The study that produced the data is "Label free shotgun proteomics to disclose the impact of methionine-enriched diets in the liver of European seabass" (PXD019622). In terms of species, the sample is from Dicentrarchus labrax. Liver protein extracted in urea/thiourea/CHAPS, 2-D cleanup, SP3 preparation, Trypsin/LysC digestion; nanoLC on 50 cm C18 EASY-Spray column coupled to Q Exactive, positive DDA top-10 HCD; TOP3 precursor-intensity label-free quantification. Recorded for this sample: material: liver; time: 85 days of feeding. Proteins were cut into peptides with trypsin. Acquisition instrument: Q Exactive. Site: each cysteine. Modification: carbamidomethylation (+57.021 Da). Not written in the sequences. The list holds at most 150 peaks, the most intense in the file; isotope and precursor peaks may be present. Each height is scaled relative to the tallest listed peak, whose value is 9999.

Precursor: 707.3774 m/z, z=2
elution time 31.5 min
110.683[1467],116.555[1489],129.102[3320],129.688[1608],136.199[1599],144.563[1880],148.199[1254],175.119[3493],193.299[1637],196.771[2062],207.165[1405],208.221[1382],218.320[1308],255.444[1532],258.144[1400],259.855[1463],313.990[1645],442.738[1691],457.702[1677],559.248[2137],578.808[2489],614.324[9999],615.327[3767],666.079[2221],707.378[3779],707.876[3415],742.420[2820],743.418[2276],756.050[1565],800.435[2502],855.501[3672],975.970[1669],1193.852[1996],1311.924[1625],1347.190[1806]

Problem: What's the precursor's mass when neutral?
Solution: Applying (m/z − 1.00728) × 2 yields 1412.740 Da.

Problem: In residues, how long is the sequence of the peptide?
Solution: It contains 11 residues.

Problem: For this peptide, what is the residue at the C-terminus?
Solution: Arginine, written R.

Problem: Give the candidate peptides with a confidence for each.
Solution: KEWDLKPVQDR
Assignment confidence: 0.99

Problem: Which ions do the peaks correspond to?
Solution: [(175.119, "y1+"), (258.144, "b2+"), (559.248, "b4+"), (578.808, "y9++"), (614.324, "y5+"), (615.327, "y5+ isotope"), (707.378, "precursor++"), (707.876, "precursor++ isotope"), (742.420, "y6+"), (743.418, "y6+ isotope"), (800.435, "b6+"), (855.501, "y7+")]

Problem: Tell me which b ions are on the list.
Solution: b2, b4 and b6.

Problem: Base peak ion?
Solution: The peak at m/z 614.324 comes from y5+, that is, the last 5 residues (PVQDR), charge 1+.